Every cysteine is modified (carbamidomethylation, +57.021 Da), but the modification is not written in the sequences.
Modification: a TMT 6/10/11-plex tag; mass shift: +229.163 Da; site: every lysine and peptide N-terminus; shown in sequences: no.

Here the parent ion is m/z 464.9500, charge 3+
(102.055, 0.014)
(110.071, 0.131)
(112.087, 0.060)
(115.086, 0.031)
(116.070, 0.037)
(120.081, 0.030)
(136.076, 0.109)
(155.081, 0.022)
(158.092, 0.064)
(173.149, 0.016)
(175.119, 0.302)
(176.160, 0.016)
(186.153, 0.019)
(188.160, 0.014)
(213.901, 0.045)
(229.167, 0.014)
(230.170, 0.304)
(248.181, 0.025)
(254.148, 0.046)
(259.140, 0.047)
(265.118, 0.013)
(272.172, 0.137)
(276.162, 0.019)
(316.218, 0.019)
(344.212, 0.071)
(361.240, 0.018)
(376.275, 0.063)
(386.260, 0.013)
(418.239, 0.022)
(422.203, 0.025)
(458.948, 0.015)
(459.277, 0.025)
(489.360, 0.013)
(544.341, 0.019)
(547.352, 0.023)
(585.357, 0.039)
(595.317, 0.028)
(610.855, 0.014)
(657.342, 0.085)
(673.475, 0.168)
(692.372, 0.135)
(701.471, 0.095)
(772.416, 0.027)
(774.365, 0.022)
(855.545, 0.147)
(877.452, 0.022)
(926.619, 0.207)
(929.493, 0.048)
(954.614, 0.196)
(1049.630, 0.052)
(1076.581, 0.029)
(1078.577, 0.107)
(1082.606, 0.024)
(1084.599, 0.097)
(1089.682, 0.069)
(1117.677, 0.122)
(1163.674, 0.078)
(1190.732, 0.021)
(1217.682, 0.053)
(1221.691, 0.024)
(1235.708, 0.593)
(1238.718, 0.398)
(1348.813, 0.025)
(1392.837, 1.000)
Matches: {"NKPGVYTR": 0.99}
Modified residues: only the fixed ones
Fragment assignments:
112.087  immonium R-NH3
136.076  immonium Y
158.092  y1-NH3
175.119  y1
230.170  cleaved tag
254.148  internal PGV
259.140  y2-NH3
316.218  a1
344.212  b1
422.203  y3-NH3
458.948  p-H2O 3+
459.277  p-NH3 3+
595.317  y5
673.475  a2
692.372  y6
701.471  b2
855.545  b4
926.619  a5
954.614  b5
1049.630  y7
1089.682  a6
1117.677  b6
1392.837  p

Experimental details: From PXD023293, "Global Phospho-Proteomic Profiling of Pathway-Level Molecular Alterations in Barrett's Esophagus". Organism of origin: Homo sapiens. The sample: material: esophageal biopsy; multiplexed: Barrett's esophagus, paired adjacent normal and non-Barrett's control biopsies. For digestion, trypsin was used. Instrument: Q Exactive HF-X. Fragments with a clear isotope pattern were recalculated as singly charged ions.